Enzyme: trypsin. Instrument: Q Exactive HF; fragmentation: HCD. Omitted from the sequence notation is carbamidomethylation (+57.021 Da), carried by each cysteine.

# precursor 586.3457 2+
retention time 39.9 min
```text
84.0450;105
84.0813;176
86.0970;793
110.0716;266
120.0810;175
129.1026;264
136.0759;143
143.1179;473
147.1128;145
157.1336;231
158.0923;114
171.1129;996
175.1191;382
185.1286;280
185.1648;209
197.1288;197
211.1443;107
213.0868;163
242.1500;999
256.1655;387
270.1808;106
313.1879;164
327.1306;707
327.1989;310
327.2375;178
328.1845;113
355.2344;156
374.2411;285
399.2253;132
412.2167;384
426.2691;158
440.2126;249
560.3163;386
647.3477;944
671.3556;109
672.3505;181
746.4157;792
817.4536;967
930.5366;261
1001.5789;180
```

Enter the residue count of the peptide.
12 residues.

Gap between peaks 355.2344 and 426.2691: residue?
That is a gap of 71.0347, so it matches alanine (A) (residue mass 71.0371).

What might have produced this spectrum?
- VAALAVSGLTNR, near certain

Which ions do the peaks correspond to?
175.1191: y(1) | 560.3163: y(5) | 647.3477: y(6) | 746.4157: y(7) | 817.4536: y(8) | 930.5366: y(9) | 1001.5789: y(10) | 171.1129: b(2) | 242.1500: b(3) | 355.2344: b(4) | 426.2691: b(5) | 158.0923: y(1)-NH3 | 143.1179: a(2) | 327.2375: a(4) | 157.1336: internal-AL-CO | 185.1286: internal-AL | 256.1655: internal-AAL | 86.0970: L/I immonium